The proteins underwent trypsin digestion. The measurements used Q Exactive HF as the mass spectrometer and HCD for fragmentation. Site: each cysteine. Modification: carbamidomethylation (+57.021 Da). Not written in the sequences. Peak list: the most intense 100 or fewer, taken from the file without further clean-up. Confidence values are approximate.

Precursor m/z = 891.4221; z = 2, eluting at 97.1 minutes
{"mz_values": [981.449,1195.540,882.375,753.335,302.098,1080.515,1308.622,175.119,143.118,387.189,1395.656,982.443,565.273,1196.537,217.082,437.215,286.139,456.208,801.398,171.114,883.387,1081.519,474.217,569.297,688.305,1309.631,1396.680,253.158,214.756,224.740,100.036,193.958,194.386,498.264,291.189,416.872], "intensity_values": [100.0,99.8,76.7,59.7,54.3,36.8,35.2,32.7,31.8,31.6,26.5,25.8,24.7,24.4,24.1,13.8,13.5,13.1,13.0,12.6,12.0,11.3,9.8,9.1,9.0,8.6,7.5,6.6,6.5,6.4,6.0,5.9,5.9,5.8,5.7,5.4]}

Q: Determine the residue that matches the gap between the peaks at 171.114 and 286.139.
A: The gap equals 115.025 and corresponds to aspartate (D), which has a residue mass of 115.027.

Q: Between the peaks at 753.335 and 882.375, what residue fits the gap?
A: The gap is 129.040, which matches glutamate (E), residue mass 129.043.

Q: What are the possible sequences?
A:
- GIDTSLDVVEGMQFDR [high]

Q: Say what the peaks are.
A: 143.118 a2, 171.114 b2, 175.119 y1, 217.082 internal DT, 286.139 b3, 387.189 b4, 437.215 y3, 456.208 b5-H2O, 474.217 b5, 565.273 y4, 569.297 b6-H2O, 753.335 y6, 801.398 b8, 882.375 y7, 883.387 y7 M+1, 981.449 y8, 1080.515 y9, 1081.519 y9 M+1, 1195.540 y10, 1196.537 y10 M+1, 1308.622 y11, 1309.631 y11 M+1, 1395.656 y12

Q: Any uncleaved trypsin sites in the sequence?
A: It has none.

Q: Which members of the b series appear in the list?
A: b2, b3, b4, b5 and b8.